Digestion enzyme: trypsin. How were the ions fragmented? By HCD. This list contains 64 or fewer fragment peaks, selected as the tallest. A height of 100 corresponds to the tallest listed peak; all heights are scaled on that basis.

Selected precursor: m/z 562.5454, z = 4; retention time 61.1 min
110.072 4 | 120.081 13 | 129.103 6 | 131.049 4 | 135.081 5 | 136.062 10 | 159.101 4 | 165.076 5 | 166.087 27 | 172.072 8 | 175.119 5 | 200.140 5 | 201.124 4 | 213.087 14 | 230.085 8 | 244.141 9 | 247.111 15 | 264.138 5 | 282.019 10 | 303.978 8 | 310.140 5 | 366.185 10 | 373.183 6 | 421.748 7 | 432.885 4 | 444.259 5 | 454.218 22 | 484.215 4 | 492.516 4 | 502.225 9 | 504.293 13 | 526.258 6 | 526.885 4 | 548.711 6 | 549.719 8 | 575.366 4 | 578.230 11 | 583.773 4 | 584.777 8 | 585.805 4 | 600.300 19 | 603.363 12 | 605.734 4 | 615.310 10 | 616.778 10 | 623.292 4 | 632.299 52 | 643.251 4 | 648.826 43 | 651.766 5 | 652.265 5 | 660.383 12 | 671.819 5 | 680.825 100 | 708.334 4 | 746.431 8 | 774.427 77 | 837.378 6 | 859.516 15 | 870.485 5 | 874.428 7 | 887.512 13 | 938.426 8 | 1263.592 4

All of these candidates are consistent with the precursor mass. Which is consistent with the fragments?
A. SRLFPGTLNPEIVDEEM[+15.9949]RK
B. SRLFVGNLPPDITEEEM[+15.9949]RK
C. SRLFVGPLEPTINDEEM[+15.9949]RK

Option B: SRLFVGNLPPDITEEEM[+15.9949]RK. The counts of b and y ions that match are 3 for A, 16 for B and 5 for C.

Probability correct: 99%
Fragment assignments:
| m/z | ion |
|---|---|
| 120.081 | imm F |
| 129.103 | y1-H2O |
| 172.072 | int(GN) |
| 213.087 | int(PD) |
| 244.141 | b2 |
| 310.140 | int(PPD) |
| 444.259 | b8++ |
| 454.218 | y11+++ |
| 504.293 | b4 |
| 526.258 | y8++ |
| 575.366 | a5 |
| 583.773 | y9++ |
| 600.300 | y10-CH4SO++ |
| 603.363 | b5 |
| 623.292 | y10-H2O++ |
| 632.299 | y10++ |
| 648.826 | y11-CH4SO++ |
| 660.383 | b6 |
| 671.819 | y11-H2O++ |
| 680.825 | y11++ |
| 708.334 | y5 |
| 746.431 | a7 |
| 774.427 | b7 |
| 837.378 | y6 |
| 859.516 | a8 |
| 870.485 | b8-NH3 |
| 874.428 | y7-CH4SO |
| 887.512 | b8 |
| 938.426 | y7 |
| 1263.592 | y10 |